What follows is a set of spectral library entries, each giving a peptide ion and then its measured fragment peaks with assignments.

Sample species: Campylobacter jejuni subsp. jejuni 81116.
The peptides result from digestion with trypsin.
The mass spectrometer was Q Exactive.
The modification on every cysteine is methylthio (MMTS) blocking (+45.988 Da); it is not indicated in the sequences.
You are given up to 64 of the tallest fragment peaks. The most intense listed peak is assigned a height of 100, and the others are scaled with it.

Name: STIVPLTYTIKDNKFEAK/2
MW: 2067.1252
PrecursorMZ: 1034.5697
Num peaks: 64
110.072 14
120.081 9 imm F
126.055 5
129.102 12 y(1)-H2O
136.076 7 imm Y
138.055 5
147.107 8
155.093 4
171.077 6 b(2)-H2O
183.149 9
185.135 6
189.087 9 b(2)
195.113 7
211.143 8
213.132 5
217.115 13
226.122 18
235.119 13
244.142 12
249.098 4
266.124 10
269.108 6
278.151 5
284.162 58 b(3)-H2O
294.162 6
296.152 6
302.171 23 b(3)
312.188 6
314.154 7
323.172 12
331.161 25
341.181 10
363.177 19
367.236 4
373.246 3 a(4)
395.227 5
397.166 7
401.238 4 b(4)
428.214 100
527.281 26
542.264 4
573.313 14
623.811 5
628.293 6
645.336 4
673.338 7
729.384 7 y(12)++
736.400 7 y(6)
759.337 12
834.453 33 y(14)++
838.426 11
851.424 7 y(7)
884.486 5
969.476 20
979.517 9 y(8)
1193.635 7 y(10)
1245.626 6
1356.700 7 y(11)
1457.749 7 y(12)
1494.732 7
1522.767 5
1613.775 11
1641.809 16
1667.896 46 y(14)
Match probability: 0.99